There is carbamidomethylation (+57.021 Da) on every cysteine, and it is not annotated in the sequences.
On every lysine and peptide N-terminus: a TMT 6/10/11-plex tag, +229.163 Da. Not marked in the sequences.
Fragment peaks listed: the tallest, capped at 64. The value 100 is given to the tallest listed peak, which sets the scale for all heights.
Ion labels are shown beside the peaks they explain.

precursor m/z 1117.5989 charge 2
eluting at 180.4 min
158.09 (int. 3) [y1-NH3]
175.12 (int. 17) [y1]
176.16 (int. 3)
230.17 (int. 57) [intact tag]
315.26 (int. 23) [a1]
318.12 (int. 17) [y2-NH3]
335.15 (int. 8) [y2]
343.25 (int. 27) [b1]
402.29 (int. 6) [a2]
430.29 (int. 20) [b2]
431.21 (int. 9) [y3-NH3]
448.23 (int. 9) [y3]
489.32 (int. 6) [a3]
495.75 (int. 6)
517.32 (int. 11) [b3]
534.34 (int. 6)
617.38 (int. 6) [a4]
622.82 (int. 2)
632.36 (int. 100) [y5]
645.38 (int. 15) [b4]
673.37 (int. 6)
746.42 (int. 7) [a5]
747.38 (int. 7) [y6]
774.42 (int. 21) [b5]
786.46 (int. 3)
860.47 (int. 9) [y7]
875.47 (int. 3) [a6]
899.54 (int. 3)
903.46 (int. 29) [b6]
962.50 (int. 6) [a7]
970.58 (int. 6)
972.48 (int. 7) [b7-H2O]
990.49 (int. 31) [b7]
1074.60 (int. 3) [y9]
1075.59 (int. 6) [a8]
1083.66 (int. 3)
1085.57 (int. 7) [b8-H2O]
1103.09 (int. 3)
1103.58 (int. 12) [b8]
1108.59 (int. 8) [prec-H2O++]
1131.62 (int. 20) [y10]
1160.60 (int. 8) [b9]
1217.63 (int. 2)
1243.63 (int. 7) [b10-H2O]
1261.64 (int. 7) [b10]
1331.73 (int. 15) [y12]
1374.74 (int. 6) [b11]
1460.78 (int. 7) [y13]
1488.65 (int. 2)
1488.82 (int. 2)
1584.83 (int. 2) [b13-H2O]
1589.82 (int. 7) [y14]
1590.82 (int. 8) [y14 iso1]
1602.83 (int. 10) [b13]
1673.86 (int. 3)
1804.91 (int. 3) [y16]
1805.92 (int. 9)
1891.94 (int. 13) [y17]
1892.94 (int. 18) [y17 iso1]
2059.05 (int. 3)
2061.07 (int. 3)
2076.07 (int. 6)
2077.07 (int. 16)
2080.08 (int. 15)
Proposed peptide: LSSQEESIGTLLDAIICR - very strong
Modifications: only the fixed ones
Protein: EKC/KEOPS complex subunit TPRKB (TPRKB, Q9Y3C4)
Protein positions: 151-168
Organism: Homo sapiens

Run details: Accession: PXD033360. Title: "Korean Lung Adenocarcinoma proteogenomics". Material from Homo sapiens was analysed. Sample details: material: lung tissue; clinical group: never-smoker lung adenocarcinoma without EGFR or ALK alteration; extract: tryptic peptides, high-pH reversed-phase fraction, global proteome; fraction: 8. Cleaved with trypsin. How were the spectra acquired? On Q Exactive, using HCD.